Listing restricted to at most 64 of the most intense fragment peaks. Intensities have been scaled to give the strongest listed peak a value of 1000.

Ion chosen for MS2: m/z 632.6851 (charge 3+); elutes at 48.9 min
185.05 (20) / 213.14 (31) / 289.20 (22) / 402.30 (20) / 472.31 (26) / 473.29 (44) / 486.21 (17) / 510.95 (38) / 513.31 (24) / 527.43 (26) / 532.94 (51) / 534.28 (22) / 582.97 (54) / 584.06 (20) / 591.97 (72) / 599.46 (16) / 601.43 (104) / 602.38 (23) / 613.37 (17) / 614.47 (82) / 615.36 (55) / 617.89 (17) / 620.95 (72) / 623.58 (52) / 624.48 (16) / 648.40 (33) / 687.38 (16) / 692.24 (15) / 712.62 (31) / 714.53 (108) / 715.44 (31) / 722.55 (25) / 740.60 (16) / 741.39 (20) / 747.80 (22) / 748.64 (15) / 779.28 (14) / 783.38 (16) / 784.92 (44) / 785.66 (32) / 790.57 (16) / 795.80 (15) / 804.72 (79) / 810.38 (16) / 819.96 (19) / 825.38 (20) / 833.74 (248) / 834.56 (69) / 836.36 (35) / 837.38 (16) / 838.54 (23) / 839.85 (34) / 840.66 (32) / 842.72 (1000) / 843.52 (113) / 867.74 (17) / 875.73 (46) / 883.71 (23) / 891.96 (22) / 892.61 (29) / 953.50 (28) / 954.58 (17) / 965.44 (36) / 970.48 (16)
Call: LVN(+0.98)GKPEVDTQLQALAAK
Confidence: 95%
Theoretical neutral mass: 1895.0364 Da | Precursor error: -1.5 ppm | Share of listed intensity explained: 61% | Backbone bonds with an ion: 11 of 17 | Species: Butyrivibrio fibrisolvens | Residues whose order the peaks leave open: G4-K5, P6-V8, T10-Q11, A14-L15
Peak assignments: 213.14 [b2+]; 289.20 [y3+]; 472.31 [y9++]; 473.29 [y5+]; 513.31 [b5+]; 591.97 [b11++]; 601.43 [y6+]; 602.38 [y6+ M+1]; 648.40 [b12++]; 712.62 [b13++]; 714.53 [y7+]; 715.44 [y7+ M+1]; 784.92 [y15++]; 804.72 [b15++]; 833.74 [y16-H2O++]; 838.54 [b8+]; 842.72 [y16++ or y8+]; 875.73 [b17++]; 891.96 [y17++]; 953.50 [b9+]; 954.58 [b9+ M+1]

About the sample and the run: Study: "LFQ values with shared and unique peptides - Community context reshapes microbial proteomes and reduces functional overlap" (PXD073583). Sample conditions: medium: YCFA medium. The protease used was trypsin. Peptides were fragmented with CID. Fragments were measured at unit resolution, so match them within 0.5 m/z.